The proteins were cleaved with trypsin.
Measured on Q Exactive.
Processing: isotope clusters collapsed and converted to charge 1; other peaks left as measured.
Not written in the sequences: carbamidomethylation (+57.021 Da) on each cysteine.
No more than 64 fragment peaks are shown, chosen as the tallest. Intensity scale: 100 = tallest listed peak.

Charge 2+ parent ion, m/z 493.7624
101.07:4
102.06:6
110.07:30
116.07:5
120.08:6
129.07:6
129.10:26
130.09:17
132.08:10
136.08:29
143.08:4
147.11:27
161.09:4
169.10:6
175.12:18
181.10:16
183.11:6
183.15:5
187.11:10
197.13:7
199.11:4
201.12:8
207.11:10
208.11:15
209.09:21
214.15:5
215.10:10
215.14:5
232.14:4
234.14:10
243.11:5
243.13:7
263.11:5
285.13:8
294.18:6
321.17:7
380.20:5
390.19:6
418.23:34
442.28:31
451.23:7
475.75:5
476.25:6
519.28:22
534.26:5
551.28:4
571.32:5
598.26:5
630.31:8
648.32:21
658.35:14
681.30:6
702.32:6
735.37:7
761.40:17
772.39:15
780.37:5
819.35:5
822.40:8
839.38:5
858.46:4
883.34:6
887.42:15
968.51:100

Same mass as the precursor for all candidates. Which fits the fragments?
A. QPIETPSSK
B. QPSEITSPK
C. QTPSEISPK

Which one? A, QPIETPSSK.

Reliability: 99%
Peak assignments: 147.11 [y1] | 234.14 [y2] | 321.17 [y3] | 418.23 [y4] | 519.28 [y5] | 648.32 [y6] | 761.40 [y7] | 858.46 [y8] | 129.10 [y1-H2O] | 130.09 [y1-NH3] | 630.31 [y6-H2O] | 208.11 [b2-H2O] | 209.09 [b2-NH3] | 551.28 [b5-H2O] | 735.37 [b7-H2O] | 822.40 [b8-H2O] | 101.07 [a1] | 102.06 [Imm-E]